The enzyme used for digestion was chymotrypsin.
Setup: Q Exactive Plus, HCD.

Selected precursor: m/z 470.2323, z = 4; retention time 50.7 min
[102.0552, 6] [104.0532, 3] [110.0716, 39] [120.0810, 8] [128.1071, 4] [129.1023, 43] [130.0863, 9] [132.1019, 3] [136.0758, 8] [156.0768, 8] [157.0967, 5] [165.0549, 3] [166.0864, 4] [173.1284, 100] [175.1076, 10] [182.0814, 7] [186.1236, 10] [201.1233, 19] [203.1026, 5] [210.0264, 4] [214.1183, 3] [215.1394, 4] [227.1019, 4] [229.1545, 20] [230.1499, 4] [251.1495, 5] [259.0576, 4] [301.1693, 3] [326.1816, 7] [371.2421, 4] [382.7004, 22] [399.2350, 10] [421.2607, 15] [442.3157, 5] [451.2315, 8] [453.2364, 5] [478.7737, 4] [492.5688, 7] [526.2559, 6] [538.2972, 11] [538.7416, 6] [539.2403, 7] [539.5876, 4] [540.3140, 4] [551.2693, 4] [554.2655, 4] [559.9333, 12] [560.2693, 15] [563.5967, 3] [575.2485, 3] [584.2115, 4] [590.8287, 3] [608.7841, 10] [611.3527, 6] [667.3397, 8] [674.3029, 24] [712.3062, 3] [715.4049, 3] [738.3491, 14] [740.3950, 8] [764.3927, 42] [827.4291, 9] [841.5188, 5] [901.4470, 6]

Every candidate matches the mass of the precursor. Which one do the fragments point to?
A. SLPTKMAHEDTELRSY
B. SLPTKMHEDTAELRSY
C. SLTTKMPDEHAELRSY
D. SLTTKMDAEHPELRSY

Answer: D

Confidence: confident, 99%
Peaks accounted for: 182.0814 y1 +Y, 538.2972 y4 +LRS, 667.3397 y5 +E, 764.3927 y6 +P, 382.7004 y6^2, 901.4470 y7 +H, 451.2315 y7^2, 551.2693 y9^2 +AE, 608.7841 y10^2 +D, 674.3029 y11^2 +M, 738.3491 y12^2 +K, 492.5688 y12^3, 526.2559 y13^3 +T, 559.9333 y14^3 +T, 201.1233 b2 +SL, 173.1284 a2, 175.1076 internal-TT-28, 203.1026 internal-TT, 215.1394 internal-LT, 227.1019 internal-PE, 230.1499 internal-TK, 399.2350 internal-ELR, 102.0552 imm. E, 104.0532 imm. M, 110.0716 imm. H, 136.0758 imm. Y, 560.2693 y14^3 iso1